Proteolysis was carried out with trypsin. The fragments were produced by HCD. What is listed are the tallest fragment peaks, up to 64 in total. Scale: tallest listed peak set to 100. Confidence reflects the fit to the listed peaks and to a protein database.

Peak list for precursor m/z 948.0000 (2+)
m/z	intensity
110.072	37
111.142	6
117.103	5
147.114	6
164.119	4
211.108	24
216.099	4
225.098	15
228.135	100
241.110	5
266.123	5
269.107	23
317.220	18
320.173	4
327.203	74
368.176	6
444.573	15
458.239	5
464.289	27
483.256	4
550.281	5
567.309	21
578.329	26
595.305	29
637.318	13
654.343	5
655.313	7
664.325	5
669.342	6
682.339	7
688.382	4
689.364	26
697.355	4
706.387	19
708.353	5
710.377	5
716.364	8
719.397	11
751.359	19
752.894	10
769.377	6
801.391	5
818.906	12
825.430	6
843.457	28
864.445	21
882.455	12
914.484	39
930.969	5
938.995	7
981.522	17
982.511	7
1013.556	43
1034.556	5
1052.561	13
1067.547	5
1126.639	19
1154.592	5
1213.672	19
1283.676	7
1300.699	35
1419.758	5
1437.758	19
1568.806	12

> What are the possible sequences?
VQVMHSSIVAHQNFGLK, probability 99%

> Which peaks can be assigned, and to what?
imm. H	110.07
y1	147.11
b2-NH3	211.11
int. HS	225.10
b2	228.14
int. MH-CO	241.11
int. MH	269.11
y3	317.22
b3	327.20
int. VMH	368.18
b4	458.24
y4	464.29
a5	567.31
y5	578.33
b5	595.31
a6	654.34
b6-H2O	664.33
b6	682.34
y6-NH3	689.36
y6	706.39
y13-H2O(2+)	710.38
b13(2+)	716.36
b7-H2O	751.36
b7	769.38
y15-H2O(2+)	825.43
y7	843.46
b8-H2O	864.45
b8	882.46
y8	914.48
precursor-H2O(2+)	939.00
b9	981.52
y9	1013.56
b10-H2O	1034.56
b10	1052.56
y10	1126.64
y11	1213.67
y12-NH3	1283.68
y12	1300.70
y13-H2O	1419.76
y13	1437.76
y14	1568.81

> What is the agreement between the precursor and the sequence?
Calculated m/z 948.0014 implies an error of -1.5 ppm.